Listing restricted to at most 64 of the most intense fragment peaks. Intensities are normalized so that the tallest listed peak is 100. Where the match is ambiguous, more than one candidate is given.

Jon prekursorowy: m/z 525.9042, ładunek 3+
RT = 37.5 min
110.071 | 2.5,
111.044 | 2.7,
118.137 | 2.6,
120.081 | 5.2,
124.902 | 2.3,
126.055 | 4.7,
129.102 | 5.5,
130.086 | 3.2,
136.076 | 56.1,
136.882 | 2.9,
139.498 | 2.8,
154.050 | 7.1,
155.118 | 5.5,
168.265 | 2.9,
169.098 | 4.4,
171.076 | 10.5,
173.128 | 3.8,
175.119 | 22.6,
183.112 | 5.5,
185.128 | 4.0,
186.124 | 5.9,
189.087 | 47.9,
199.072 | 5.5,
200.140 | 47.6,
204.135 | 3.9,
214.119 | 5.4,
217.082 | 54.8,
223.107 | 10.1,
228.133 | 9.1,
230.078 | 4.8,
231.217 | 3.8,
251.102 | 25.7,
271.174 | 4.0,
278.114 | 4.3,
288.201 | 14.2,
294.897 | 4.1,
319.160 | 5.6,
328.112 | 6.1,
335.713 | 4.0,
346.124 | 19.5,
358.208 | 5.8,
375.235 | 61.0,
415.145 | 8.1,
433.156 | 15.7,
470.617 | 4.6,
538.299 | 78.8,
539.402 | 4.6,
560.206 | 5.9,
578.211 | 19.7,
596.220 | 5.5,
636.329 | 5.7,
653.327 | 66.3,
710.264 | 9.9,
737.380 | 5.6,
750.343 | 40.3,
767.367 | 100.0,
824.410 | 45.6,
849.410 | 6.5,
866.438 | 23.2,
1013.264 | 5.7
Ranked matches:
1) SEESYNVNDYSLR - 99%
Mass error: +3.7 ppm; Bond coverage: 11 of 12; Neutral mass: 1574.691 Da; Residues the ladder does not order: S1-E2
Fragment ions:
  767.367 y(6)
  538.299 y(4)
  653.327 y(5)
  375.235 y(3)
  136.076 imm. Y
  217.082 b(2)
  189.087 a(2)
  750.343 y(6)-NH3
  251.102 int SY
  866.438 y(7)
  175.119 y(1)
  578.211 b(5)-H2O
  346.124 b(3)
  433.156 b(4)
  288.201 y(2)
  223.107 int SY-CO
  710.264 b(6)
  415.145 b(4)-H2O
  849.410 y(7)-NH3
  328.112 b(3)-H2O
  186.124 int NV-CO
  358.208 y(3)-NH3
  596.220 b(5)
  199.072 b(2)-H2O
  214.119 int NV
  230.078 int ND
  278.114 int YN
  271.174 y(2)-NH3

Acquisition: The sample originates from Homo sapiens. Digestion was done with trypsin. Peptide fragmentation: HCD.